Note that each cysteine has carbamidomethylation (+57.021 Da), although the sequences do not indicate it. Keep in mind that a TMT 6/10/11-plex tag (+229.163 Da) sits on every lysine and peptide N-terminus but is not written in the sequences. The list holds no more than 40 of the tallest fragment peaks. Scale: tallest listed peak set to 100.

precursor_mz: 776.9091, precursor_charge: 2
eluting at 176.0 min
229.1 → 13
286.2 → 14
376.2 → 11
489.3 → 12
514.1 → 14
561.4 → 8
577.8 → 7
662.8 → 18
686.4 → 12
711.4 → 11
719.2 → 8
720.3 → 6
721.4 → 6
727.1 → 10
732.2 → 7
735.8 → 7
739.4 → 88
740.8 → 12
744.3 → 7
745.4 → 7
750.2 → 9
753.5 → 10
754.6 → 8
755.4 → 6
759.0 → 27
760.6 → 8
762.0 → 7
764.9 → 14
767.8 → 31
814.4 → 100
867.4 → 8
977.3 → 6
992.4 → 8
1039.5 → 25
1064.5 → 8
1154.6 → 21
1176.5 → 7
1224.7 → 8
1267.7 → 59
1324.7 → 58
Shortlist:
1. VNAGDQPGADLGPL [0.99]
Mods: only the fixed ones
Precursor error: -3.8 ppm
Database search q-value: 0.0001
Source protein: Methylmalonate-semialdehyde/malonate-semialdehyde dehydrogenase [acylating], mitochondrial (Aldh6a1, Q02253)
Residues: 345-358
Organism: Rattus norvegicus
Stretches of unproven order: N2-D5, P7-D10, P13-L14
Interpreted peaks: 229.1 y2; 286.2 y3; 514.1 y5 or b3; 686.4 b5; 739.4 y8; 767.8 precursor-18^2+; 814.4 b6; 867.4 y9; 1039.5 y11 or b9; 1154.6 b10; 1224.7 y13; 1267.7 b11; 1324.7 b12

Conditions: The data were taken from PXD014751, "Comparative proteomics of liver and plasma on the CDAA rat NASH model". In terms of species, the sample is from Rattus norvegicus. Experimental condition: strain: Han Wistar (RjHan:WI); time: 12 weeks on diet; diet: CDAA and CSAA animals mixed in one TMT plex. The enzyme used for digestion was trypsin. The instrument was Orbitrap Fusion Lumos, and the fragmentation method was CID. Expect fragment mass errors of up to 0.5 m/z.